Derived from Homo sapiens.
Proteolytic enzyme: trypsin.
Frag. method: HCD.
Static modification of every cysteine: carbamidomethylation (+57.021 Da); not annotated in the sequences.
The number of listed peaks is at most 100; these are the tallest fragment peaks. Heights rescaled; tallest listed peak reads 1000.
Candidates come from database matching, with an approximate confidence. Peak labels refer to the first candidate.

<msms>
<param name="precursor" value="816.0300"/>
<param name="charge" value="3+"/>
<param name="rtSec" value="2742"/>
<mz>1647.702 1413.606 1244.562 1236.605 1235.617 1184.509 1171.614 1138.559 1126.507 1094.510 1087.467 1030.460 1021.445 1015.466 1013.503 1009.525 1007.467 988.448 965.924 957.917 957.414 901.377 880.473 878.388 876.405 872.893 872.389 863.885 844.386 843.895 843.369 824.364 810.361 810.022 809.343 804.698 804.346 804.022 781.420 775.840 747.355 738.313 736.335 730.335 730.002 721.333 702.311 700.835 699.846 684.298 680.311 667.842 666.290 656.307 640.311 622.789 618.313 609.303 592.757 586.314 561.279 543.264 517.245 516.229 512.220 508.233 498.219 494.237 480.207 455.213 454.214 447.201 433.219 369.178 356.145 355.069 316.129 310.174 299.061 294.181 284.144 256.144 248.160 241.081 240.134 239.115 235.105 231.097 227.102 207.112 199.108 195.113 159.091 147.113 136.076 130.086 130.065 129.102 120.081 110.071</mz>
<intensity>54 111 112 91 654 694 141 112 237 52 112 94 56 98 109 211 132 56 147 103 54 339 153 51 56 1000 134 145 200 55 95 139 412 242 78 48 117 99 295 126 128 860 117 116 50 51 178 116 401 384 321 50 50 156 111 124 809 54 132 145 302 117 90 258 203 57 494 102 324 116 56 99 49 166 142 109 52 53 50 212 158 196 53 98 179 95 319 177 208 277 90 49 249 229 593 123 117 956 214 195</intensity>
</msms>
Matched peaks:
ion	m/z
y1 +K	147.113
y2 +F	294.181
y3 +C	454.214
y11	1413.606
y12^2 +H	775.840
y13 +P	1647.702
y13^2	824.364
y14^2 +P	872.893
y15^2 +W	965.924
y16^2 +E	1030.460
y17^2 +K	1094.510
y17^3	730.002
b4	516.229
b5 +W	702.311
b8^2 +PPH	517.245
y1-18	129.102
y1-17	130.086
y14-18^2	863.885
y15-17^2	957.414
y16-18^2	1021.445
b2-18	241.081
b3-18	369.178
b4-18	498.219
b5-18	684.298
b7-18	878.388
b8-18	1015.466
b8-18^2	508.233
b16-17^2	988.448
a2	231.097
prec-18^3	810.022
prec-17^3	810.361
internal PPHT	433.219
internal PWY	447.201
imm(H)	110.071
imm(F)	120.081
imm(Y)	136.076
imm(W)	159.091
y17^3+i	730.335
y15-17^2+i	957.917
Interpretation: EEKEWPPHTQ[Deamidated]PWYPEGCFK
Posterior probability: 0.99
Modifications: deamidation on Q10 | Molecular formula: C114H152N26O33S | Precursor error: -2.2 ppm | Share of listed intensity explained: 42% | Cleavages seen: 10 of 18 | From protein: Tubulointerstitial nephritis antigen (TINAG, Q9UJW2) | Observed mass: 2445.068 Da